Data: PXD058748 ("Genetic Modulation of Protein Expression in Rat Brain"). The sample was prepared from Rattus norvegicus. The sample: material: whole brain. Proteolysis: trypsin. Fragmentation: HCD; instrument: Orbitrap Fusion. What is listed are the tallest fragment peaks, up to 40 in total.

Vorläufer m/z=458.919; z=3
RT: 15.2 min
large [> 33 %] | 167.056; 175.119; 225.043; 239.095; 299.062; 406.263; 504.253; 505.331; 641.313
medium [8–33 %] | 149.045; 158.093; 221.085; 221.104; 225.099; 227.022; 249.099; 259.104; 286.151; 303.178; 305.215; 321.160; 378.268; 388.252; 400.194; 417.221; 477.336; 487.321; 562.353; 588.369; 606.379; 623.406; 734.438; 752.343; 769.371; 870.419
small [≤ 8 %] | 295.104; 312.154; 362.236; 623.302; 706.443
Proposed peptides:
- [TMTpro]-TVTQHSNGAR	0.99
Intensity explained: 57%
Precursor neutral mass: 1373.735 Da
Order taken from the database: G8-A9
Fragment matches:
- y(1), 175.12
- y(3), 303.18
- y(4), 417.22
- y(5), 504.25
- y(6), 641.31
- y(6)^2, 321.16
- y(7), 769.37
- y(8), 870.42
- b(1), 406.26
- b(2), 505.33
- b(3), 606.38
- b(4), 734.44
- y(1)-17, 158.09
- y(3)-17, 286.15
- y(4)-17, 400.19
- y(6)-18, 623.30
- y(6)-18^2, 312.15
- y(7)-17, 752.34
- b(2)-18, 487.32
- b(3)-18, 588.37
- a(1), 378.27
- a(2), 477.34
- a(4), 706.44
- HS internal, 225.10
- SNG internal, 259.10
- tag ion, 305.22